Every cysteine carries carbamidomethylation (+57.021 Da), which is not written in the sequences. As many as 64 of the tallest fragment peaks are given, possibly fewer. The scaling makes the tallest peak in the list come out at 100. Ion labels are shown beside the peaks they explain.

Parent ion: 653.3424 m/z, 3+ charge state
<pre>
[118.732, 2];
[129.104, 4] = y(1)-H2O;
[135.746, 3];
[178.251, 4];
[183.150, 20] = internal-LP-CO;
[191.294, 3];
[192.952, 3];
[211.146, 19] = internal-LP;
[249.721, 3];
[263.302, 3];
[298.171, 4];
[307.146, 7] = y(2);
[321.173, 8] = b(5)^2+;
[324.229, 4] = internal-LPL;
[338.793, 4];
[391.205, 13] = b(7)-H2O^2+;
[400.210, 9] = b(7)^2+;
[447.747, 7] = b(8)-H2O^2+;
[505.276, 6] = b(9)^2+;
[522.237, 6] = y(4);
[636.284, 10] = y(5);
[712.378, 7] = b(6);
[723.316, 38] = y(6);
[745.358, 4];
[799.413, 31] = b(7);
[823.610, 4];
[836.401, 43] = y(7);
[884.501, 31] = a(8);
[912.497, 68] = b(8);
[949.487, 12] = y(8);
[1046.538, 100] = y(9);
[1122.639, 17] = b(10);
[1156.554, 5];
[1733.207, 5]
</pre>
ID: DRLQQASLPLLSNTNCK
ID confidence: 0.99
Formula: C81H140N26O28S | Monoisotopic mass: 1957.0051 Da | Share of listed intensity explained: 91% | Cleavages seen: 10 of 16 | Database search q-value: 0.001 | Neutral mass: 1957.005 Da | Termini: one end was not made by the enzyme | Stretches of unproven order: D1-Q5, T14-N15, C16-K17

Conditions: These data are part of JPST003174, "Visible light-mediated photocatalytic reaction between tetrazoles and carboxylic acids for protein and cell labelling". The peptides come from proteins digested with trypsin. Fragmentation = HCD.